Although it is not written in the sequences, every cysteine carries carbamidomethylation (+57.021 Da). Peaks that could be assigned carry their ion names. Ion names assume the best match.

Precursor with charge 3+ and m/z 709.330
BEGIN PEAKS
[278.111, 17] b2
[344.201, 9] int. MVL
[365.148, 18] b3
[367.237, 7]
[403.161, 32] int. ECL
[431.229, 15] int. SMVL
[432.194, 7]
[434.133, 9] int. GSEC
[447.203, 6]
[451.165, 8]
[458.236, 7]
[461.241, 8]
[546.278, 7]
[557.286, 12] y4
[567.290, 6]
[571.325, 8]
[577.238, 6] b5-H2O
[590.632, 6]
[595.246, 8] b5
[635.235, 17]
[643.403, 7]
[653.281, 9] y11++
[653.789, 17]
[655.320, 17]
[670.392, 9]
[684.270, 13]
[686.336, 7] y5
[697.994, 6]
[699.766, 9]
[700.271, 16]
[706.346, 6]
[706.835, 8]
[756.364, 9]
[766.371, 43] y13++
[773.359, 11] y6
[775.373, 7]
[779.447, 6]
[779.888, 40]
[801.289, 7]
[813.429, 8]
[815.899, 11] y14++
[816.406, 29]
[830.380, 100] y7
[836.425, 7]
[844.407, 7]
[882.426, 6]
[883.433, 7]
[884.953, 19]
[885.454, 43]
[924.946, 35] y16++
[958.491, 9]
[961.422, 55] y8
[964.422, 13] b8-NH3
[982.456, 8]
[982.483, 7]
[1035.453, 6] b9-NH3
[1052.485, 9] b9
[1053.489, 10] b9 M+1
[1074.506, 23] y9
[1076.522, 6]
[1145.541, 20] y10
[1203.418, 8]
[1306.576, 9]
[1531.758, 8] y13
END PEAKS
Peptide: YNSMVLICALMGSECLHK
Chance of being right: 99%
Formula: C90H148N24O27S4; Intensity explained: 52%; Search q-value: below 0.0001; Protein: Rap1 GTPase-GDP dissociation stimulator 1 (RAP1GDS1, P52306); Location: 553-570; Measured neutral mass: 2124.968 Da; Order not fixed by the main ion series: Y1-N2, C15-K18

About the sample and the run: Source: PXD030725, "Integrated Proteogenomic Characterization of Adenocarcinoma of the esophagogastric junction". The sample was prepared from Homo sapiens. Sample details: material: esophagogastric junction tissue. Peptides were generated by digestion with trypsin. Source instrument: autoflex.